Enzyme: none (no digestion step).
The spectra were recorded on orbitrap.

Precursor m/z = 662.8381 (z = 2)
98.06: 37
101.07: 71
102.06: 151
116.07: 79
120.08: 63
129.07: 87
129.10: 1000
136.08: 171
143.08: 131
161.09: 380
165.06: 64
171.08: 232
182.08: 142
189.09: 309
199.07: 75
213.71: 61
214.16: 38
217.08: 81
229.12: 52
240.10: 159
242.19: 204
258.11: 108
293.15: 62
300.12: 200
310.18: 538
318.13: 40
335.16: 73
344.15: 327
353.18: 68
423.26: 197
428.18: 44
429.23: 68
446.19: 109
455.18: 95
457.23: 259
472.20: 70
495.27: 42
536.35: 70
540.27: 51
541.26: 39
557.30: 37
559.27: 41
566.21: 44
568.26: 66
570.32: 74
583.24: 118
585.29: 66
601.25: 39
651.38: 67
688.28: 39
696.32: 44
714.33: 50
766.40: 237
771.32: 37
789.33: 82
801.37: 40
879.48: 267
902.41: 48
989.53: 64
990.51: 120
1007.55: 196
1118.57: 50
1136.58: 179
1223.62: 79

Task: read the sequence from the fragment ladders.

In neutral form, the 2+ precursor at m/z 662.8381 has a mass of 1323.662 Da.

y-ion series, C-terminus onward, starting at 19.018 (water plus a proton):
y1 182.08: +163.06 = Y
y2 310.18: +128.10 = K
y3 423.26: +113.08 = L/I
y4 536.35: +113.09 = L/I
y5 651.38: +115.03 = D
y6 766.40: +115.02 = D
y7 879.48: +113.08 = L/I
y8 1007.55: +128.07 = Q
y9 1136.58: +129.03 = E
y10 1223.62: +87.04 = S
MH+ minus the last y ion: 101.05 = T

b series, reading in from the N-terminus, initial value a proton (1.007):
b2 189.09: +188.08 = a gap consistent with S + T
b3 318.13: +129.04 = E
b4 446.19: +128.06 = Q
b5 559.27: +113.08 = L/I
b7 789.33: +230.06 = perhaps D + D
b8 902.41: +113.08 = L/I
Remainder from the last b ion to MH+ minus water: 404.25 = a stretch that the mass alone does not identify

The peptide assignment is TSEQLDDILKY, for which the calculated mass is 1323.656 Da. The mass differences alone cannot distinguish L from I.

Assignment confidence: high, 99%
Peak identities:
101.07 imm Q
102.06 imm E
136.08 imm Y
161.09 a2
171.08 b2-H2O
182.08 y1
189.09 b2
199.07 internal-SE-H2O
217.08 internal-SE
229.12 internal-LD
240.10 internal-EQ-H2O
242.19 internal-LK
258.11 internal-EQ
293.15 y2-NH3
300.12 b3-H2O
310.18 y2
318.13 b3
344.15 internal-LDD
423.26 y3
428.18 b4-H2O
446.19 b4
457.23 internal-LDDI
472.20 internal-QLDD
495.27 y8-H2O++
536.35 y4
541.26 b5-H2O
559.27 b5
651.38 y5
766.40 y6
771.32 b7-H2O
789.33 b7
879.48 y7
902.41 b8
989.53 y8-H2O
990.51 y8-NH3
1007.55 y8
1118.57 y9-H2O
1136.58 y9
1223.62 y10